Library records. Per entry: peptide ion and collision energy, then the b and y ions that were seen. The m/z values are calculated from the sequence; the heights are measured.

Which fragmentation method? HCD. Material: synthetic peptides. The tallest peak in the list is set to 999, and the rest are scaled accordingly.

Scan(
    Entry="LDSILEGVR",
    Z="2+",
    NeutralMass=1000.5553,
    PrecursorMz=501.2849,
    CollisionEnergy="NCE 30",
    mass_to_charge=np.array([175.119, 229.118, 274.187, 287.171, 316.150, 331.209, 429.234, 460.251, 573.336, 686.420, 773.452, 888.479]),
    height=np.array([270, 430, 30, 20, 250, 220, 70, 380, 999, 180, 789, 380]),
    ion=["y1", "b2", "y2", "y5++", "b3", "y3", "b4", "y4", "y5", "y6", "y7", "y8"]
)

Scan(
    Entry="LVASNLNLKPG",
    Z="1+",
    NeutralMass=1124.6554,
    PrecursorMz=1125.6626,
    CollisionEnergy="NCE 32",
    mass_to_charge=np.array([173.092, 213.160, 284.197, 301.187, 485.272, 528.314, 598.356, 712.399, 825.483, 953.578, 1050.631]),
    height=np.array([180, 200, 190, 230, 300, 180, 639, 629, 999, 240, 140]),
    ion=["y2", "b2", "b3", "y3", "b5", "y5", "b6", "b7", "b8", "b9", "b10"]
)

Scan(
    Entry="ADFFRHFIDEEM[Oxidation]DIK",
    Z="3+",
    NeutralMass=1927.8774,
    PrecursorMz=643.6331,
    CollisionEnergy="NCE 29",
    mass_to_charge=np.array([147.113, 187.071, 260.197, 334.140, 387.688, 461.222, 517.764, 522.259, 575.277, 637.309, 639.799, 651.302, 704.320, 724.846, 774.368, 777.838, 780.344, 798.380, 835.351, 871.914, 895.371, 921.437, 929.427, 1008.455, 1034.521, 1149.548, 1155.524, 1278.590]),
    height=np.array([522, 227, 999, 340, 318, 568, 227, 68, 363, 227, 182, 68, 295, 91, 613, 114, 204, 182, 772, 250, 545, 250, 159, 250, 136, 91, 45, 23]),
    ion=["y1", "b2", "y2", "b3", "b6++", "b7++", "b8++", "y4", "b9++", "b5", "b10++", "y5", "b11++", "y11++", "b6", "b12++", "y6", "y12++", "b13++", "y13++", "y7", "b7", "y14++", "y8", "b8", "b9", "y9", "b10"]
)

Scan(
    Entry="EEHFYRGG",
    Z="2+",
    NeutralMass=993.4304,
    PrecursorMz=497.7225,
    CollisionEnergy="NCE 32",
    mass_to_charge=np.array([133.061, 259.092, 289.162, 368.680, 396.151, 431.696, 433.201, 452.225, 460.206, 599.294, 736.353, 865.395]),
    height=np.array([20, 20, 90, 739, 120, 10, 50, 470, 10, 999, 260, 20]),
    ion=["y2", "b2", "y3", "y6++", "b3", "b6++", "y7++", "y4", "b7++", "y5", "y6", "y7"]
)

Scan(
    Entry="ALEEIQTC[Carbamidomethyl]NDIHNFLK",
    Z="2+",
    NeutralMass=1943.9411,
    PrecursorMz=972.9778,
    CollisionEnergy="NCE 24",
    mass_to_charge=np.array([147.113, 185.128, 260.197, 314.171, 407.265, 443.214, 521.308, 556.298, 631.303, 658.367, 684.356, 695.333, 751.875, 769.849, 771.451, 785.404, 816.396, 843.383, 880.917, 886.478, 899.925, 937.459, 945.435, 1000.521, 1059.478, 1160.552, 1174.505, 1261.599, 1287.589, 1389.658, 1424.647, 1502.742, 1538.690, 1631.785, 1685.759, 1760.827, 1798.843]),
    height=np.array([130, 300, 180, 190, 200, 999, 360, 450, 30, 410, 210, 110, 330, 40, 190, 140, 270, 100, 340, 130, 60, 60, 40, 240, 20, 380, 90, 809, 80, 729, 150, 150, 70, 70, 60, 30, 80]),
    ion=["y1", "b2", "y2", "b3", "y3", "b4", "y4", "b5", "y10++", "y5", "b6", "y11++", "y12++", "b13++", "y6", "b7", "y13++", "b14++", "y14++", "y7", "b15++", "y15++", "b8", "y8", "b9", "y9", "b10", "y10", "b11", "y11", "b12", "y12", "b13", "y13", "b14", "y14", "b15"]
)

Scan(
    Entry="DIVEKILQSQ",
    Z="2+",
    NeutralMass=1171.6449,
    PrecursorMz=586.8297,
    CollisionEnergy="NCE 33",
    mass_to_charge=np.array([147.076, 229.118, 234.108, 328.187, 362.167, 457.229, 472.774, 475.251, 585.324, 588.335, 698.408, 716.430, 811.492, 845.473, 939.551, 944.541, 1026.583]),
    height=np.array([769, 989, 999, 190, 150, 150, 30, 90, 50, 40, 190, 160, 80, 230, 30, 280, 10]),
    ion=["y1", "b2", "y2", "b3", "y3", "b4", "y8++", "y4", "b5", "y5", "b6", "y6", "b7", "y7", "b8", "y8", "b9"]
)

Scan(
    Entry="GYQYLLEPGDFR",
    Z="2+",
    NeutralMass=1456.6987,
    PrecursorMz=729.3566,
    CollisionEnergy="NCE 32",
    mass_to_charge=np.array([175.119, 221.092, 322.187, 349.151, 417.211, 437.214, 494.236, 512.214, 591.289, 625.298, 720.331, 738.382, 833.415, 946.499, 1109.563, 1237.621]),
    height=np.array([60, 190, 789, 410, 70, 20, 20, 120, 999, 70, 400, 20, 659, 390, 390, 30]),
    ion=["y1", "b2", "y2", "b3", "y7++", "y3", "y4", "b4", "y5", "b5", "y6", "b6", "y7", "y8", "y9", "y10"]
)

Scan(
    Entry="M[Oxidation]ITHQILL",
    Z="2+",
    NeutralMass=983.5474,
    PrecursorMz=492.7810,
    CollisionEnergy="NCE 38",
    mass_to_charge=np.array([132.102, 245.186, 261.127, 314.150, 362.174, 499.233, 627.292, 740.376, 853.460]),
    height=np.array([430, 210, 150, 320, 110, 430, 999, 310, 30]),
    ion=["y1", "y2", "b2", "b5++", "b3", "b4", "b5", "b6", "b7"]
)